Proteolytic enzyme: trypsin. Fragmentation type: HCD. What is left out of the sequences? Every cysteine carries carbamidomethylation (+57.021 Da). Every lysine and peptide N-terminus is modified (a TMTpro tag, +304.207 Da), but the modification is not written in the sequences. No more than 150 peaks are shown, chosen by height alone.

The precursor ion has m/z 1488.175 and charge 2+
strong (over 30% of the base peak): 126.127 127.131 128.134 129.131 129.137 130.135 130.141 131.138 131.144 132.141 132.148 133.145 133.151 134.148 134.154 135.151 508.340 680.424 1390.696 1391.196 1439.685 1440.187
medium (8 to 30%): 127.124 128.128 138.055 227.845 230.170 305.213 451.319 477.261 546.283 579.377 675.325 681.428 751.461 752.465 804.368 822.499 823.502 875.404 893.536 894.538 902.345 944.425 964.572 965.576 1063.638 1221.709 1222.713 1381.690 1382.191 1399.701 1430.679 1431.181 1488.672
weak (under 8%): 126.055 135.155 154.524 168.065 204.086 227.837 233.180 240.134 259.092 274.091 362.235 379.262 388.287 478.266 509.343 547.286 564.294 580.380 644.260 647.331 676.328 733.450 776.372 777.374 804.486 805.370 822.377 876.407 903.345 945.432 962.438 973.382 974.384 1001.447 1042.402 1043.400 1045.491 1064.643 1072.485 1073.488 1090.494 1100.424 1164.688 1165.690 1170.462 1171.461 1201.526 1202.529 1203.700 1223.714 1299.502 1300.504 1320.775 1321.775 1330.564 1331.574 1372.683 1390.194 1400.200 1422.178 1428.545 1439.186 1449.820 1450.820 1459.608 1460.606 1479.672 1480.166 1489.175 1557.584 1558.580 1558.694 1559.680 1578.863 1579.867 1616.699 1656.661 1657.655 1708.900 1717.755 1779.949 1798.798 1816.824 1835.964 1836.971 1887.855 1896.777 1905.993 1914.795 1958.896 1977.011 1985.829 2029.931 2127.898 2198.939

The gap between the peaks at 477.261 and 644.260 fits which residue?
It works out to 166.999, which fits serine (S) with phosphorylation (residue mass 166.998).

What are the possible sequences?
GDS(ph)EEAS(ph)GAEEEVGTVAAAATAGK
Match probability: 99%

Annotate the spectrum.
126.127 reporter; 127.124 reporter; 127.131 reporter; 128.128 reporter; 128.134 reporter; 129.131 reporter; 129.137 reporter; 130.135 reporter; 130.141 reporter; 131.138 reporter; 131.144 reporter; 132.141 reporter; 132.148 reporter; 133.145 reporter; 133.151 reporter; 134.148 reporter; 134.154 reporter; 135.151 reporter; 135.155 reporter; 259.092 int(EE); 305.213 cleaved tag; 362.235 b(1); 451.319 y(1); 477.261 b(2); 478.266 b(2) M+1; 508.340 y(2); 509.343 y(2) M+1; 546.283 b(3)-H3PO4; 547.286 b(3)-H3PO4 M+1; 579.377 y(3); 580.380 y(3) M+1; 644.260 b(3); 675.325 b(4)-H3PO4; 676.328 b(4)-H3PO4 M+1; 680.424 y(4); 681.428 y(4) M+1; 733.450 y(5)-H2O; 751.461 y(5); 752.465 y(5) M+1; 804.368 b(5)-H3PO4; 804.486 y(6)-H2O; 805.370 b(5)-H3PO4 M+1; 822.499 y(6); 823.502 y(6) M+1; 875.404 b(6)-H3PO4; 876.407 b(6)-H3PO4 M+1; 893.536 y(7); 894.538 y(7) M+1; 902.345 b(5); 903.345 b(5) M+1; 964.572 y(8); 965.576 y(8) M+1; 973.382 b(6); 974.384 b(6) M+1; 1042.402 b(7)-H3PO4; 1043.400 b(7)-H3PO4 M+1; 1063.638 y(9); 1064.643 y(9) M+1; 1164.688 y(10); 1165.690 y(10) M+1; 1170.462 b(9)-H3PO4; 1171.461 b(9)-H3PO4 M+1; 1203.700 y(11)-H2O; 1221.709 y(11); 1222.713 y(11) M+1; 1223.714 y(11) M+2; 1299.502 b(10)-H3PO4; 1300.504 b(10)-H3PO4 M+1; 1320.775 y(12); 1321.775 y(12) M+1; 1428.545 b(11)-H3PO4; 1439.186 precursor-H3PO4++; 1449.820 y(13); 1450.820 y(13) M+1; 1557.584 b(12)-H3PO4; 1558.580 b(12)-H3PO4 M+1; 1578.863 y(14); 1579.867 y(14) M+1; 1656.661 b(13)-H3PO4; 1657.655 b(13)-H3PO4 M+1; 1835.964 y(17); 1836.971 y(17) M+1

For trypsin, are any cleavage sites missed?
No.

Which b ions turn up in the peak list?
b1, b2, b3, b5 and b6.

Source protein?
Sal-like protein 2 (SALL2, Q9Y467), residues 800 to 823.

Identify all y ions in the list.
y1, y2, y3, y4, y5, y6, y7, y8, y9, y10, y11, y12, y13, y14 and y17.